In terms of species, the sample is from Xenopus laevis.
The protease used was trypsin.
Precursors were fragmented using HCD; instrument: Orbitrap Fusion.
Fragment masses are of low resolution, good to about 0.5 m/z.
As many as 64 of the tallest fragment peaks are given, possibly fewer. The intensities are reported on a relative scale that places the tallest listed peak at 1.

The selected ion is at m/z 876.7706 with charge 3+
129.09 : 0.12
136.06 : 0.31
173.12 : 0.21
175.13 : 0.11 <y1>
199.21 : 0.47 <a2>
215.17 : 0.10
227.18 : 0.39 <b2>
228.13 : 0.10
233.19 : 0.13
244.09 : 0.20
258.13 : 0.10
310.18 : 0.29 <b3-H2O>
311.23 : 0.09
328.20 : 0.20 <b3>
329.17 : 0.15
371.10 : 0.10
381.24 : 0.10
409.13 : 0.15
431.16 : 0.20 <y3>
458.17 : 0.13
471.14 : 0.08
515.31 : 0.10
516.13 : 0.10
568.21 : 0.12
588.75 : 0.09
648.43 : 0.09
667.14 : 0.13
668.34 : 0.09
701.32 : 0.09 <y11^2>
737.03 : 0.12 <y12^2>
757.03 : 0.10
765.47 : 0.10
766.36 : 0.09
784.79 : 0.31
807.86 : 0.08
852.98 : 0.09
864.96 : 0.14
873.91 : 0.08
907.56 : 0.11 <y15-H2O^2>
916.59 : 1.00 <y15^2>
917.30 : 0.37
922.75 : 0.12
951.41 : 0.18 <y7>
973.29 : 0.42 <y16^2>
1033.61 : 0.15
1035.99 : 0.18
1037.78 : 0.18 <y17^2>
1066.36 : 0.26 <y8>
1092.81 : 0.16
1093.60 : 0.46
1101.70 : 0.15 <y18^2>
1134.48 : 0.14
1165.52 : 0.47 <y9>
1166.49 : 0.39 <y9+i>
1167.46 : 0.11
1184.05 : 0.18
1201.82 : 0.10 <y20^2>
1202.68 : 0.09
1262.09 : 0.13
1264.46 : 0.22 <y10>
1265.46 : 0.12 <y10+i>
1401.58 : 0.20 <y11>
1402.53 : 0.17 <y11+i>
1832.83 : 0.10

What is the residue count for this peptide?
The peptide is 22 residues long.

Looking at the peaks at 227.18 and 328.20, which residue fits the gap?
Here the gap is 101.02, a match for threonine (T) with its residue mass of 101.05.

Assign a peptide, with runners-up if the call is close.
#1 LLTVQELPFDAHVVDFEEDQQR - high

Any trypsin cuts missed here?
No.

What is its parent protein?
Splicing factor Cactin (XELAEV_18009650mg, A0A974I0M7), residues 601 to 622; the same sequence is also encoded elsewhere (other genes: 1).

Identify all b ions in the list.
b2 and b3.